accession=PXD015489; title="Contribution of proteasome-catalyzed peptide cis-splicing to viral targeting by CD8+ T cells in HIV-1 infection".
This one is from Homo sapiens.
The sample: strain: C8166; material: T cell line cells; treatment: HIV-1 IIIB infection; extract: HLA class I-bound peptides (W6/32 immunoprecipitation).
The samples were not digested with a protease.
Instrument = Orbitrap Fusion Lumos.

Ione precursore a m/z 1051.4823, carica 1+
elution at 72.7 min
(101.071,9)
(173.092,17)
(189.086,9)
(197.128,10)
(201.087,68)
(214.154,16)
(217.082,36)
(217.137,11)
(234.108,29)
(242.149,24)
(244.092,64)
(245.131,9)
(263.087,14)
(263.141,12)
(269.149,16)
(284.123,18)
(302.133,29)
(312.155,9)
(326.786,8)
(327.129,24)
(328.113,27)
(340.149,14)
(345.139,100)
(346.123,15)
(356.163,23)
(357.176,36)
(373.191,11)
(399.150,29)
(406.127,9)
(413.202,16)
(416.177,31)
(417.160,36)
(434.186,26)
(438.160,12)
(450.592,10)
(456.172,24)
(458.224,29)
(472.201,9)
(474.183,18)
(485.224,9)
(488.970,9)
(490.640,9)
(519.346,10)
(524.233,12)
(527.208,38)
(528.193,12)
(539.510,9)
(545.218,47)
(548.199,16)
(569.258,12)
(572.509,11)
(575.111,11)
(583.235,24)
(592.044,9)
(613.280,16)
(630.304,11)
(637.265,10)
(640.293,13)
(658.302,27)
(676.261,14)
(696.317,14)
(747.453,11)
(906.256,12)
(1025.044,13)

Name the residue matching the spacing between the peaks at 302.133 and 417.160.
With a residue mass of 115.027, aspartate (D) matches the gap of 115.027.

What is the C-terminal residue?
Leucine or isoleucine (L/I)

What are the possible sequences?
AETDQIMMI
Assignment confidence: 99%

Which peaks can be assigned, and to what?
internal-TDQ 345.139
b2 201.087
b5 545.218
b5-H2O 527.208
internal-DQI 357.176
b4 417.160
internal-TDQI 458.224
b4-H2O 399.150
b3 302.133
b6 658.302
internal-ETD-H2O 328.113
internal-TDQ-H2O 327.129
internal-ETDQ 474.183
a2 173.092
internal-ETD 346.123
b6-H2O 640.293
y2 263.141
b5-NH3 528.193
internal-QIM 373.191
a6 630.304
immonium Q 101.071
y2-H2O 245.131

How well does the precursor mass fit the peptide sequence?
Expected m/z 1051.4798; deviation +2.3 ppm.

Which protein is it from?
DNA polymerase epsilon catalytic subunit A (POLE, Q07864), residues 288 to 296.